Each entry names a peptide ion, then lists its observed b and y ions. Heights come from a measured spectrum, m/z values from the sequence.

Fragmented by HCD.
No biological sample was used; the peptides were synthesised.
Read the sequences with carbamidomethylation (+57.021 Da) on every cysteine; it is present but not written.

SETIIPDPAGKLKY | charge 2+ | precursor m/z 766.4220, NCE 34
318.1296  9999 b3+
776.4665  6498 y7+
988.5462  5000 y9+
217.0819  4499 b2+
431.2137  2900 b4+
1101.6302  1100 y10+
310.1761  800 y2+
608.3766  800 y5+
388.7369  600 y7++
494.7767  600 y9++
551.3552  400 y4+
891.4935  400 y8+
423.2602  300 y3+
544.2977  300 b5+
1214.7144  200 y11+

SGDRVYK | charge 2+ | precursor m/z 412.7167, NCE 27
678.3206  9999 b6+
147.1128  4614 y1+
515.2573  4038 b5+
416.1888  2115 b4+
310.1761  1731 y2+
737.3940  1538 y6+
369.2007  1346 y6++
680.3726  1346 y5+
145.0608  961 b2+
283.1765  961 y4++
565.3456  961 y4+
260.0877  577 b3+
340.6899  384 y5++
409.2445  384 y3+

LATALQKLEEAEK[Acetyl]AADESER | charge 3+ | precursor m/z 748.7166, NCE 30
777.3373  9999 y7+
706.3002  8598 y6+
635.2631  3999 y5+
947.4429  3401 y8+
520.2361  3000 y4+
185.1284  2400 b2+
1030.5107  1800 y18++
1076.4855  1600 y9+
391.1936  1500 y3+
474.2251  1400 y8++
286.1761  1200 b3+
1297.6998  1100 b12+
175.1190  1000 y1+
357.2133  1000 b4+
944.4683  1000 y16++
968.5775  900 b9+
823.8970  800 y14++
979.9869  800 y17++
1097.6201  800 b10+
1147.5226  800 y10+
1168.6572  800 b11+
839.5349  700 b8+
887.9263  700 y15++
1066.0293  700 y19++
470.2973  600 b5+
598.3559  600 b6+
734.4063  500 b13++
1276.5652  500 y11+
1405.6078  500 y12+
726.4509  400 b7+
1518.6918  400 y13+
304.1616  300 y2+
549.3137  300 b10++
538.7463  200 y9++
574.2650  200 y10++
584.8323  200 b11++

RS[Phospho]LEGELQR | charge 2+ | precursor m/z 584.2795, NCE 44
175.1190  9999 y1+
602.3256  3501 y5+
416.2616  2300 y3+
844.4523  2099 y7+
731.3682  1700 y6+
303.1775  800 y2+
324.1068  700 b2+

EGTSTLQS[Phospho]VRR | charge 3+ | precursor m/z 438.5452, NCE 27
470.2422  9999 y7++
419.7184  9701 y6++
513.7582  7997 y8++
175.1190  7099 y1+
215.6479  4099 y3++
187.0713  2400 b2+
299.1471  1800 y4++
592.7928  1600 y10++
564.2820  1300 y9++
363.1763  1200 y5++
597.2869  1200 y4+

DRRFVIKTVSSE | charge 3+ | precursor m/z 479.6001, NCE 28
148.0604  9999 y1+
601.8538  8715 b10++
235.0925  7177 y2+
558.3378  6664 b9++
645.3699  6664 b11++
322.1245  1538 y3+
458.2798  1538 b7++
508.8036  1282 b8++
394.2323  769 b6++
214.6219  513 b3++

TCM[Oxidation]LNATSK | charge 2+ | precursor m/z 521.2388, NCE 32
780.3920  9999 y7+
470.7150  6699 y8++
633.3566  6699 y6+
262.0856  6498 b2+
520.2725  4399 y5+
234.1448  2700 y2+
335.1925  2099 y3+
406.2296  1899 y4+
147.1128  1300 y1+
409.1210  1300 b3+
940.4227  1200 y8+
522.2051  400 b4+
707.2851  400 b6+
390.6996  300 y7++
317.1819  200 y6++
636.2480  200 b5+

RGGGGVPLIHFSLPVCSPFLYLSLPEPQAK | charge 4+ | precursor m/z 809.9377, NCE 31
669.3566  9999 y6+
443.2613  7699 y4+
869.4727  4699 y8+
646.3671  4099 b13++
990.0197  4099 b19++
867.9590  3798 b17++
744.4277  2800 b15++
782.4407  1999 y7+
824.4431  1999 b16++
1046.5616  1999 b20++
1291.7269  1800 b13+
589.8251  1700 b12++
982.5568  1700 y9+
1145.6201  1500 y10+
807.4835  1400 b9+
463.5981  1100 b14+++
472.7749  1100 b10++
546.3091  1000 b11++
484.2627  800 b6+
581.3154  800 b7+
944.5425  700 b10+
496.6209  600 b15+++
218.1499  500 y2+
335.1819  500 y6++
572.3038  500 y5+
694.8935  500 b14++
1128.0934  500 b21++
660.3489  400 b19+++
694.3995  400 b8+
1091.6108  400 b11+
147.1128  300 y1+
578.9751  300 b17+++
1178.6429  300 b12+
1258.7042  300 y11+
549.9645  200 b16+++
611.3260  200 b18+++
752.3980  100 b21+++
1487.8481  100 b15+

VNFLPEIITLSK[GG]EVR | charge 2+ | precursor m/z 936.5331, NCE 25
1398.7950  9999 y11+
361.1870  6401 b3+
699.9012  3798 y11++
474.2711  2500 b4+
946.5316  2099 y7+
1059.6157  1999 y8+
732.3999  1500 y5+
214.1186  1100 b2+
756.4432  800 y12++
829.9774  700 y13++
1172.6997  600 y9+
845.4839  500 y6+
274.1874  400 y2+
645.3679  400 y4+
926.5346  400 b8+
1511.8792  400 y12+
175.1190  300 y1+
1301.7423  300 y10+
403.2299  200 y3+
886.9989  200 y14++

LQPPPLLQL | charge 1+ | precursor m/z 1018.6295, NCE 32
777.4869  9999 y7+
680.4341  2700 y6+
583.3813  700 y5+
646.3923  500 b6+
242.1499  400 b2+
759.4763  200 b7+
436.2554  100 b4+
887.5349  100 b8+

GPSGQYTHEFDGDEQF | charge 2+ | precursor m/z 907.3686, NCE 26
824.8292  9999 b15++
760.7999  6923 b14++
696.2786  6371 b13++
294.1448  5493 y2+
1520.5924  4724 b14+
1219.5015  3515 b11+
1104.4745  3186 b10+
1391.5498  2856 b13+
957.4061  2636 b9+
828.3635  1977 b8+
242.1135  1758 b3+
427.1936  1648 b5+
166.0863  1428 y1+
155.0815  1318 b2+
610.2543  1318 b11++
590.2569  989 b6+
1276.5229  989 b12+
1387.5437  989 y11+
1123.4327  879 y9+
1224.4803  879 y10+
423.1874  769 y3+
710.2628  769 y6+
691.3046  659 b7+
857.3312  659 y7+
299.1350  549 b4+
595.2358  439 y5+
638.7651  330 b12++
878.8579  330 y15++
986.3738  330 y8+
1572.6238  330 y13+
1659.6558  330 y14+
538.2144  220 y4+
1648.6510  220 b15+
786.8155  110 y13++

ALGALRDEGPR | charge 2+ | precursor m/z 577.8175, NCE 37
458.2358  9999 y4+
329.1932  8598 y3+
697.3992  7699 b7+
242.1499  3899 b3+
826.4418  3701 b8+
175.1190  3100 y1+
185.1284  3000 b2+
573.2627  2500 y5+
883.4632  1800 b9+
313.1870  1400 b4+
582.3722  1100 b6+
272.1717  800 y2+
485.7569  800 y9++
980.5160  800 b10+
542.2989  700 y10++
457.2462  400 y8++
365.1855  300 y6++
421.7276  300 y7++
970.5065  300 y9+
426.2711  200 b5+

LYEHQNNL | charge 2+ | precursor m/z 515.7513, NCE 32
785.3577  9999 b6+
899.4006  7778 b7+
277.1547  7406 b2+
671.3148  7406 b5+
543.2562  7035 b4+
132.1019  6664 y1+
917.4112  5185 y7+
754.3478  3332 y6+
246.1448  1852 y2+
625.3052  1852 y5+
450.2039  1482 b7++
393.1825  1111 b6++
406.1973  1111 b3+
488.2463  1111 y4+